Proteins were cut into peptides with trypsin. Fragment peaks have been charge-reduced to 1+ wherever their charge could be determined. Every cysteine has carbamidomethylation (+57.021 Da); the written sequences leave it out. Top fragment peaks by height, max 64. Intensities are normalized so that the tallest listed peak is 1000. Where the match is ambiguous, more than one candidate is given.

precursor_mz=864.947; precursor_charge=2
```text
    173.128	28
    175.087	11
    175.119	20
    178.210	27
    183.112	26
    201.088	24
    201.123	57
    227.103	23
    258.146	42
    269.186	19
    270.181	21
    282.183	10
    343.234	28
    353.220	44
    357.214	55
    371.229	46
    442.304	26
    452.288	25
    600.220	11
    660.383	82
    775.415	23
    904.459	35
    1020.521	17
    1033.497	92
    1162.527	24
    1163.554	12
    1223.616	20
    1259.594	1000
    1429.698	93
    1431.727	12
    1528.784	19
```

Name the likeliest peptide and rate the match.
VTVGLPEEEDAALVMR
Reliability: 99%

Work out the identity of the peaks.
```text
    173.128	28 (a2)
    175.087	11 (unknown)
    175.119	20 (y1)
    178.210	27 (unknown)
    183.112	26 (b2-H2O)
    201.088	24 (unknown)
    201.123	57 (b2)
    227.103	23 (int. PE)
    258.146	42 (int. TVG)
    269.186	19 (unknown)
    270.181	21 (int. VGL)
    282.183	10 (b3-H2O)
    343.234	28 (unknown)
    353.220	44 (unknown)
    357.214	55 (b4)
    371.229	46 (int. TVGL)
    442.304	26 (unknown)
    452.288	25 (b5-H2O)
    600.220	11 (unknown)
    660.383	82 (y6)
    775.415	23 (y7)
    904.459	35 (y8)
    1020.521	17 (unknown)
    1033.497	92 (y9)
    1162.527	24 (y10)
    1163.554	12 (unknown)
    1223.616	20 (unknown)
    1259.594	1000 (y11)
    1429.698	93 (y13)
    1431.727	12 (unknown)
    1528.784	19 (y14)
```

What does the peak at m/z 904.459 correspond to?
The ion y8 gives the peak at m/z 904.459; it corresponds to the last 8 residues (EDAALVMR), charge 1+.

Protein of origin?
Uncharacterized protein LOC113505117 isoform X1 (LOC113505117, A0A7E5WTG4, Trichoplusia ni), residues 45 to 60.

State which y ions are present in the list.
y1, y6, y7, y8, y9, y10, y11, y13 and y14.